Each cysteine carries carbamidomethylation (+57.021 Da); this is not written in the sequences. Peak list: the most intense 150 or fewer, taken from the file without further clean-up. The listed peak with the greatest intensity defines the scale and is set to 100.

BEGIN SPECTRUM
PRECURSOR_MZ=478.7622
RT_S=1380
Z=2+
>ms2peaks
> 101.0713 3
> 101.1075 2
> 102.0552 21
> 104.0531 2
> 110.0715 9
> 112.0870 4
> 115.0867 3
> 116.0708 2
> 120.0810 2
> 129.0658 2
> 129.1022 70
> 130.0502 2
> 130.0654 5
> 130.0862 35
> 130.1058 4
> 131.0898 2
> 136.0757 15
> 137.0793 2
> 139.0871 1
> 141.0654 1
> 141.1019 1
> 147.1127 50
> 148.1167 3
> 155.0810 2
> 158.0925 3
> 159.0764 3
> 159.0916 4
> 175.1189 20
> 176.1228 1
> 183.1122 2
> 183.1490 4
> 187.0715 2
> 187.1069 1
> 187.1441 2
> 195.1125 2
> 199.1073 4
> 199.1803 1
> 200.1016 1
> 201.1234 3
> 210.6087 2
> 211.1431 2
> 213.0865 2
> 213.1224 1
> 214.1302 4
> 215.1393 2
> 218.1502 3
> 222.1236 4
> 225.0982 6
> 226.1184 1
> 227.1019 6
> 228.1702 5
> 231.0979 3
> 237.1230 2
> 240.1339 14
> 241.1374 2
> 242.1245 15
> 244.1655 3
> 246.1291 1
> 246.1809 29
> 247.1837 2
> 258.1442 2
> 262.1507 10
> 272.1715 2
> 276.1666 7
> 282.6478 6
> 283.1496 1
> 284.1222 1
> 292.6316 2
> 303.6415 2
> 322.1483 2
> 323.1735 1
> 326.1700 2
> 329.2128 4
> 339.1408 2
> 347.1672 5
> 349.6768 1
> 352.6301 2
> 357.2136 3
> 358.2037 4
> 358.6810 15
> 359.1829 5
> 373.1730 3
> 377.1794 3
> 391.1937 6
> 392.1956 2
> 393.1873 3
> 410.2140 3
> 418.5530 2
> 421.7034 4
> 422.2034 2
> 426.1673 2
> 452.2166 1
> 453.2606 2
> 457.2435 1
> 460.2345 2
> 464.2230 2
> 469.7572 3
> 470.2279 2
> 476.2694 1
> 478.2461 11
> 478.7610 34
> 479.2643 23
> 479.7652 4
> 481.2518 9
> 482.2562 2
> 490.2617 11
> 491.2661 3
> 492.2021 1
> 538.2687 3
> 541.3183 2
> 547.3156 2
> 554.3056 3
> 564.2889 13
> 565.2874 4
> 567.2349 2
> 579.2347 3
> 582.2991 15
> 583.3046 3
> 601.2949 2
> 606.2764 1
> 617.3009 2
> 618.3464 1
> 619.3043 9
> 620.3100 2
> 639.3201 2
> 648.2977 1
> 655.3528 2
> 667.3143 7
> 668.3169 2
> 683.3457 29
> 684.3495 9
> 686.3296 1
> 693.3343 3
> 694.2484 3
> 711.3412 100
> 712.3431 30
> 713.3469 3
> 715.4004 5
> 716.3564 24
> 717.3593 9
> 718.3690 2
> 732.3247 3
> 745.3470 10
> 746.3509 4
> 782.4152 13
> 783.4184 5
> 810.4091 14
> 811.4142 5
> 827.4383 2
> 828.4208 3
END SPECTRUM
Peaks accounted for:
m/z 101.1075: imm. K
m/z 102.0552: imm. E
m/z 112.0870: imm. R-NH3
m/z 129.1022: y1-H2O
m/z 130.0862: y1-NH3
m/z 131.0898: y1-NH3 iso1
m/z 147.1127: y1
m/z 148.1167: y1 iso1
m/z 213.0865: internal TE-H2O
m/z 214.1302: a2
m/z 225.0982: b2-NH3
m/z 228.1702: y2-H2O
m/z 231.0979: internal TE
m/z 240.1339: internal PAA
m/z 241.1374: internal PAA iso1
m/z 242.1245: b2
m/z 246.1809: y2
m/z 247.1837: y2 iso1
m/z 282.6478: b6-H2O²⁺
m/z 283.1496: b6-H2O²⁺ iso1
m/z 322.1483: b3-NH3
m/z 347.1672: b7-H2O²⁺
m/z 357.2136: y3-H2O
m/z 358.2037: y7²⁺
m/z 373.1730: internal AATE
m/z 393.1873: b4-NH3
m/z 410.2140: b4
m/z 464.2230: b5-NH3
m/z 469.7572: precursor-H2O²⁺
m/z 470.2279: internal PAATE
m/z 476.2694: y4
m/z 478.7610: precursor²⁺
m/z 479.2643: precursor²⁺ iso1
m/z 479.7652: precursor²⁺ iso2
m/z 481.2518: b5
m/z 482.2562: b5 iso1
m/z 554.3056: a6
m/z 564.2889: b6-H2O
m/z 565.2874: b6-H2O iso1
m/z 582.2991: b6
m/z 583.3046: b6 iso1
m/z 618.3464: y6
m/z 683.3457: a7
m/z 684.3495: a7 iso1
m/z 693.3343: b7-H2O
m/z 711.3412: b7
m/z 712.3431: b7 iso1
m/z 713.3469: b7 iso2
m/z 715.4004: y7
m/z 782.4152: a8
m/z 783.4184: a8 iso1
m/z 810.4091: b8
m/z 811.4142: b8 iso1
Putative peptide: [Formyl]-GRPAATEVK
Conf.: 85%
Mods: formylation on the N-terminus
Formula: C40H69N13O14
Theoretical neutral mass: 955.5087 Da
Mass error: +1.2 ppm
Backbone bonds with an ion: 7 of 8
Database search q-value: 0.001
Protein: PC4 and SFRS1-interacting protein (PSIP1, O75475)
Taxon: Homo sapiens

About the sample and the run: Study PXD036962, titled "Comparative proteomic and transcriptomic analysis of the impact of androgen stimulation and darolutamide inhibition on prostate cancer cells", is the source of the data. Organism(s): Homo sapiens. Experimental condition: strain: VCaP; material: prostate cancer cell line. Enzyme used for proteolysis: trypsin. Instrument used: Q Exactive Plus. Fragmentation used: HCD.